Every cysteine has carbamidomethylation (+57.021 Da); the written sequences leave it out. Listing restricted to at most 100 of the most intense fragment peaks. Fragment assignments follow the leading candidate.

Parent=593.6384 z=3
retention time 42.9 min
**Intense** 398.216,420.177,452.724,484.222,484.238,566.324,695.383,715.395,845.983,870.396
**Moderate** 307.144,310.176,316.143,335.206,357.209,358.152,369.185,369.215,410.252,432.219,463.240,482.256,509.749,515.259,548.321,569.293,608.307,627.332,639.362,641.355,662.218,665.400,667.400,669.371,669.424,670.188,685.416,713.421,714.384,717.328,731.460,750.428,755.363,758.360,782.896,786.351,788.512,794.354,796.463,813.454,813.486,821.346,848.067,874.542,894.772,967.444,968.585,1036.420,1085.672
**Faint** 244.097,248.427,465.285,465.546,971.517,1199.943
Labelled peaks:
mz,ion
357.209,b_6²⁺
369.185,y_7-H2O²⁺
398.216,y_4
465.285,b_4
484.222,y_9²⁺
548.321,b_5-H2O
566.324,b_5
608.307,y_6-H2O
695.383,b_6-H2O
755.363,y_7
782.896,y_14²⁺
870.396,y_8
967.444,y_9
Ranking:
#1 TIHLTFVPDEEVGGHK (confidence 0.99)
Mods: none
Formula: C80H123N21O25
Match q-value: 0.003
Precursor neutral mass: 1777.893 Da
Residues whose order the peaks leave open: T1-I2, H3-L4, E10-V12, G13-K16

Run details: enzyme=trypsin. Note that the instrument was timsTOF Pro.